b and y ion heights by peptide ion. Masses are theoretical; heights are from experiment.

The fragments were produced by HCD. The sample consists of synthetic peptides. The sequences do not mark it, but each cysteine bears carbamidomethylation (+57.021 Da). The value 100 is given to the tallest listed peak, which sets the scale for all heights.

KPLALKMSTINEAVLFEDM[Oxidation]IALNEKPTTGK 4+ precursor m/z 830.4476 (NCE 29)
- 503.282 (100) y5
- 911.966 (95) y16^2
- 855.424 (93) y15^2
- 699.395 (83) b13^2
- 748.929 (81) b14^2
- 1058.584 (65) y10
- 961.501 (63) y17^2
- 874.463 (62) y8
- 805.471 (56) b15^2
- 987.547 (43) y9
- 997.019 (39) y18^2
- 717.369 (38) y13^2
- 523.360 (38) b5
- 663.876 (36) b12^2
- 410.276 (34) b4
- 781.890 (33) y14^2
- 1118.562 (32) y20^2
- 631.377 (29) y6
- 1001.040 (23) b18^2
- 760.420 (21) y7
- 226.155 (21) b2
- 529.796 (19) y10^2
- 586.338 (19) y11^2
- 586.339 (19) b16^3
- 204.134 (19) y2
- 305.182 (18) y3
- 494.277 (17) y9^2
- 1074.558 (16) b19^2
- 147.113 (16) y1
- 659.855 (16) y12^2
- 879.005 (15) b16^2
- 1061.540 (15) y19^2
- 1171.668 (14) y11
- 599.355 (13) b11^2
- 542.333 (13) b10^2
- 943.526 (12) b17^2
- 339.239 (9) b3
- 1083.659 (9) b10
- 651.455 (9) b6
- 817.421 (8) y22^3
- 485.791 (7) b9^2
- 406.230 (6) y4
- 608.313 (5) y16^3
- 437.735 (5) y8^2

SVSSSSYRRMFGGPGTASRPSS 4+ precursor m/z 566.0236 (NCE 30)
- 692.329 (100) y20^3
- 533.268 (16) y5
- 187.108 (12) b2
- 604.305 (9) y6
- 701.830 (9) b13^2
- 778.867 (8) b15^2
- 663.318 (6) y19^3
- 719.348 (4) b21^3
- 829.391 (3) b16^2
- 762.374 (3) y8
- 605.297 (3) y17^3
- 725.352 (3) y21^3
- 657.987 (3) b19^3
- 705.353 (3) y7
- 290.135 (2) y3
- 446.236 (2) y4
- 106.050 (1) y1
- 302.656 (1) y6^2
- 274.140 (1) b3
- 430.217 (1) y9^2
- 634.308 (1) y18^3
- 353.180 (1) y7^2
- 690.338 (1) b20^3
- 704.344 (1) y14^2
- 673.320 (1) b12^2
- 553.263 (1) b16^3
- 864.910 (1) b17^2
- 267.138 (1) y5^2
- 193.082 (1) y2
- 487.239 (1) y11^2

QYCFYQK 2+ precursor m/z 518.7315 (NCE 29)
- 745.334 (100) y5
- 585.303 (92) y4
- 438.235 (75) y3
- 147.113 (55) y1
- 292.129 (40) b2
- 275.171 (37) y2
- 373.171 (23) y5^2
- 908.397 (18) y6
- 599.228 (8) b4
- 762.292 (7) b5
- 452.160 (6) b3
- 890.350 (4) b6
- 454.702 (3) y6^2

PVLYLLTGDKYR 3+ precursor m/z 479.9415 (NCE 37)
- 739.373 (100) y6
- 852.457 (82) y7
- 197.128 (70) b2
- 466.277 (62) y3
- 638.326 (60) y5
- 175.119 (58) y1
- 310.213 (54) b3
- 965.541 (51) y8
- 473.276 (32) b4
- 1128.605 (29) y9
- 426.732 (22) y7^2
- 483.274 (17) y8^2
- 338.182 (16) y2
- 370.190 (13) y6^2

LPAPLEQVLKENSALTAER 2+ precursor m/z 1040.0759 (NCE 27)
- 899.489 (100) y16^2
- 983.534 (33) y18^2
- 990.485 (26) y9
- 1231.664 (21) y11
- 1118.580 (20) y10
- 935.007 (16) y17^2
- 1330.733 (11) y12
- 861.442 (11) y8
- 848.488 (9) b8
- 749.419 (9) b7
- 747.400 (8) y7
- 1218.709 (8) b11
- 1797.970 (8) y16
- 175.119 (7) y1
- 794.420 (7) y14^2
- 961.572 (7) b9
- 589.330 (7) y5
- 1458.791 (7) y13
- 1587.834 (7) y14
- 211.144 (5) b2

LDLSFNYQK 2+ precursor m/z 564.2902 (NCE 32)
- 786.378 (100) y6
- 229.118 (90) b2
- 899.462 (64) y7
- 1014.489 (52) y8
- 699.346 (51) y5
- 147.113 (34) y1
- 552.278 (22) y4
- 438.235 (20) y3
- 275.171 (14) y2
- 342.202 (8) b3
- 429.234 (4) b4
- 507.748 (3) y8^2

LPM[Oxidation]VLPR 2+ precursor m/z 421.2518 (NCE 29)
- 364.710 (100) y6^2
- 631.360 (11) y5
- 484.324 (11) y4
- 728.412 (6) y6
- 385.256 (5) y3
- 272.172 (4) y2
- 211.144 (3) b2
- 175.119 (3) y1
- 457.248 (2) b4
- 316.183 (2) y5^2

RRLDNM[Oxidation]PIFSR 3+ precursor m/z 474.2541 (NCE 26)
- 271.164 (100) b4^2
- 619.356 (18) y5
- 401.703 (13) b6^2
- 880.435 (12) y7
- 328.185 (8) b5^2
- 175.119 (8) y1
- 409.219 (7) y3
- 310.182 (6) y5^2
- 506.771 (5) b8^2
- 580.306 (5) b9^2
- 623.822 (4) b10^2
- 632.827 (4) y10^2
- 522.303 (2) y4
- 157.108 (2) b2^2
- 262.151 (1) y2
- 541.320 (1) b4
- 766.392 (1) y6
- 383.699 (1) y6^2
- 313.210 (1) b2
- 213.650 (1) b3^2

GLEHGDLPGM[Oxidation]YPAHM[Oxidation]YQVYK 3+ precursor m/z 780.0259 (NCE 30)
- 722.347 (100) b7
- 310.176 (89) y2
- 147.113 (85) y1
- 576.779 (64) y9^2
- 1152.551 (58) y9
- 437.214 (55) b4
- 965.417 (53) b17^2
- 876.421 (43) b9
- 512.232 (42) b10^2
- 808.865 (41) y13^2
- 1023.456 (41) b10
- 609.263 (40) b6
- 1019.961 (38) y17^2
- 951.432 (37) y16^2
- 171.113 (29) b2
- 901.387 (27) b16^2
- 492.734 (22) y7^2
- 1055.498 (22) y8
- 1014.951 (20) b18^2
- 847.402 (19) y6
- 658.311 (17) y10^2
- 984.461 (17) y7
- 746.338 (17) b14^2
- 1186.520 (17) b11
- 438.714 (16) b9^2
- 494.236 (12) b5

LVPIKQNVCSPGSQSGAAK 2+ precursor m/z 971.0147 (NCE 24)
- 864.939 (100) y17^2
- 802.405 (9) y9
- 1049.468 (8) y11
- 1390.638 (7) y14
- 889.437 (6) y10
- 759.870 (5) y15^2
- 1262.579 (5) y13
- 892.561 (3) b8
- 679.450 (3) b6
- 1148.536 (3) y12
- 1518.733 (3) y15
- 1139.624 (2) b10
- 310.213 (2) b3
- 218.150 (2) y2
- 423.297 (1) b4
- 433.241 (1) y5
- 213.160 (1) b2
- 897.962 (1) b18^2
- 1052.592 (1) b9
- 793.493 (1) b7
- 1728.870 (1) y17
- 551.392 (1) b5
- 561.299 (1) y6
- 914.473 (1) y18^2
- 346.208 (1) y4
- 862.443 (1) b17^2
- 289.187 (1) y3
- 1508.789 (1) b14
- 1723.880 (1) b17

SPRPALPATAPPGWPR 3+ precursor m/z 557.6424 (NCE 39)
- 175.119 (100) y1
- 622.367 (86) b6
- 709.378 (81) y6
- 612.325 (80) y5
- 355.193 (27) y6^2
- 790.457 (25) b8
- 306.666 (24) y5^2
- 185.092 (22) b2
- 515.273 (22) y4
- 255.145 (21) b5^2
- 509.283 (20) b5
- 272.172 (18) y2
- 360.214 (16) b7^2
- 780.415 (12) y7
- 891.505 (10) b9
- 962.542 (10) b10
- 458.251 (8) y3

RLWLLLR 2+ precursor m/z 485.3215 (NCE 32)
- 175.119 (100) y1
- 682.440 (61) b5
- 795.524 (47) b6
- 813.535 (43) y6
- 700.450 (36) y5
- 569.356 (31) b4
- 514.371 (11) y4
- 288.203 (4) y2
- 456.272 (4) b3
- 401.287 (4) y3
- 270.192 (4) b2

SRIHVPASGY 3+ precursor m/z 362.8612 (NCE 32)
- 494.283 (100) b4
- 593.352 (99) b5
- 182.081 (49) y1
- 297.180 (20) b5^2
- 247.645 (19) b4^2
- 345.706 (15) b6^2
- 239.103 (10) y2
- 381.224 (6) b7^2
- 244.140 (6) b2
- 357.224 (3) b3
- 761.442 (1) b7
- 453.251 (1) b9^2